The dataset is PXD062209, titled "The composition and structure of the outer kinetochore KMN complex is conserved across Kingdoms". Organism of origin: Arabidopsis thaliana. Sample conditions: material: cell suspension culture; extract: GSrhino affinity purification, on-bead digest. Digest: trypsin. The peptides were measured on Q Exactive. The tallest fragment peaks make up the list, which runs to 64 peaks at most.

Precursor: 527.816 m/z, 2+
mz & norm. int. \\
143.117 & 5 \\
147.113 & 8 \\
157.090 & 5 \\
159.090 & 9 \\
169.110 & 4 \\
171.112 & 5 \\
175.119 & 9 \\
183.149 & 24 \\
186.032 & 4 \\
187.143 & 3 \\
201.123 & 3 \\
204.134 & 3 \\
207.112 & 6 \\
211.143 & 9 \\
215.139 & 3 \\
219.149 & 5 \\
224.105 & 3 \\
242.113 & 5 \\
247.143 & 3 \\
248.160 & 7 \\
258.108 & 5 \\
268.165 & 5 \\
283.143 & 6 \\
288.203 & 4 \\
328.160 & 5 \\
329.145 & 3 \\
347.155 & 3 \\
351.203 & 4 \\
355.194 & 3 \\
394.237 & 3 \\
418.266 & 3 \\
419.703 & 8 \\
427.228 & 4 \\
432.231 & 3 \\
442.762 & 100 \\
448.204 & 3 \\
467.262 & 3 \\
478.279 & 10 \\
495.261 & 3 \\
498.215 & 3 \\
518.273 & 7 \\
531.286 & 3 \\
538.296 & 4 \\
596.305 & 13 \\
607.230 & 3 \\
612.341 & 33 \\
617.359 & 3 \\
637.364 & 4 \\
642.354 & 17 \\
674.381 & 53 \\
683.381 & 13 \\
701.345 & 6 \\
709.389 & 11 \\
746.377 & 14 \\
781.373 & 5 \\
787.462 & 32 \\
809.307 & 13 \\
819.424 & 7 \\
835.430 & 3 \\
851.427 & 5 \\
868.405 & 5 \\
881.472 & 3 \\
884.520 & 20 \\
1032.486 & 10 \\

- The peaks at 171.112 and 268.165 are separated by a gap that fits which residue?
  The match is proline (P): gap 97.053, residue mass 97.053.

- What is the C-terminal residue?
  K, lysine.

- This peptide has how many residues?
  Number of residues: 11.

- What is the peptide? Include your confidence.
  VAPLGAQAVTK
Reliability: 0.99
Other candidates: none

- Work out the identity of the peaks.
  442.762 is y9++ | 674.381 is y7 | 787.462 is y8 | 183.149 is internal-PL-CO | 884.520 is y9 | 478.279 is y10++ | 211.143 is internal-PL | 147.113 is y1 | 248.160 is y2 | 328.160 is internal-GAQA | 268.165 is b3 | 143.117 is a2 | 171.112 is b2 | 538.296 is internal-PLGAQA | 637.364 is b7 | 394.237 is y8++ | 418.266 is y4 | 201.123 is internal-VT | 467.262 is internal-PLGAQ | 617.359 is y6